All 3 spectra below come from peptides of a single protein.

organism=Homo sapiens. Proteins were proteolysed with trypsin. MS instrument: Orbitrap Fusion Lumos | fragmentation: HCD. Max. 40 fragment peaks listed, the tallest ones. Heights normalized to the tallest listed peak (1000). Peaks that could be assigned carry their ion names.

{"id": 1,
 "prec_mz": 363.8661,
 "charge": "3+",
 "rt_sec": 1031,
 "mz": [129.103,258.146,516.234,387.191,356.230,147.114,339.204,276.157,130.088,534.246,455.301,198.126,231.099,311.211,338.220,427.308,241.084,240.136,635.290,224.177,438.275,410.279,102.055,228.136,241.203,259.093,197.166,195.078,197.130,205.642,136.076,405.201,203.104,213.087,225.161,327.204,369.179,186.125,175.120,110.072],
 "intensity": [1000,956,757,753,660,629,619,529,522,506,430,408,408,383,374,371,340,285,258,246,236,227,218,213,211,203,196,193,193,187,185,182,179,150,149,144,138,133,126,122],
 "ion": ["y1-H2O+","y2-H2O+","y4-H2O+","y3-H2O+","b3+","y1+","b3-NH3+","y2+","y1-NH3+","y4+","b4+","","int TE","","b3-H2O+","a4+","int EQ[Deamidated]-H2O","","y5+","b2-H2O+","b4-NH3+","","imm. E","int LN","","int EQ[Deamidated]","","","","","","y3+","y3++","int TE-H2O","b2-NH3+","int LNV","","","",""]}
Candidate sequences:
1. KLNVTEQ[Deamidated]EK, high

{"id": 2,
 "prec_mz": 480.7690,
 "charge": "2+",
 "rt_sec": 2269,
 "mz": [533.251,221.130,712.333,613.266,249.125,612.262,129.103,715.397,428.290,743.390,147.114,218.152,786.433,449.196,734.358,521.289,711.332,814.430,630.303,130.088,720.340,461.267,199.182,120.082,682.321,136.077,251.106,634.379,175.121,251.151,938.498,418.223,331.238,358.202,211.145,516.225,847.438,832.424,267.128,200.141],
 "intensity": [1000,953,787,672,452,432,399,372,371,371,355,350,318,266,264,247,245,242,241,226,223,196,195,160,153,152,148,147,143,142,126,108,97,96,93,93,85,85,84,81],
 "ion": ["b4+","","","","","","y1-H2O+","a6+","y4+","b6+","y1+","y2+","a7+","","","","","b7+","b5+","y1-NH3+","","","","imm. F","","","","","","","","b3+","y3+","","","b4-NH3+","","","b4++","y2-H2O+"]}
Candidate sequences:
1. NFRN[Deamidated]PLAK, high

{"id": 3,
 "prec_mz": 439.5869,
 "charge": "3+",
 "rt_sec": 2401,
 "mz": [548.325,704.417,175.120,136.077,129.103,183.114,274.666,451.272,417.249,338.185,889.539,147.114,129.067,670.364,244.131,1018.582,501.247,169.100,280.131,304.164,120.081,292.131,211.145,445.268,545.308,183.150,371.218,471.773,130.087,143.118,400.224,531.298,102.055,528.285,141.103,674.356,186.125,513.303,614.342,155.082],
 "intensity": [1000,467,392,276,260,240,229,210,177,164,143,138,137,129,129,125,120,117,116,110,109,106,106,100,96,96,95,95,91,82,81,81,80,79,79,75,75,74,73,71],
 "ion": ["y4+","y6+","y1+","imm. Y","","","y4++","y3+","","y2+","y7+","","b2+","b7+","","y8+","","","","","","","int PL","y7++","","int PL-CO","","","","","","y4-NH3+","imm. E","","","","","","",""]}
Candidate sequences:
1. AGAVEK[Carbamidomethyl]GVPLYR, fairly high

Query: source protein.
Alpha-enolase (ENO1, P06733).

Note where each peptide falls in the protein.
KLNVTEQEK (81-89), AGAVEKGVPLYR (121-132), NFRNPLAK (427-434).

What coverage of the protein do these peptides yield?
Of the 434 residues in the protein, the peptides cover 29, or 7%.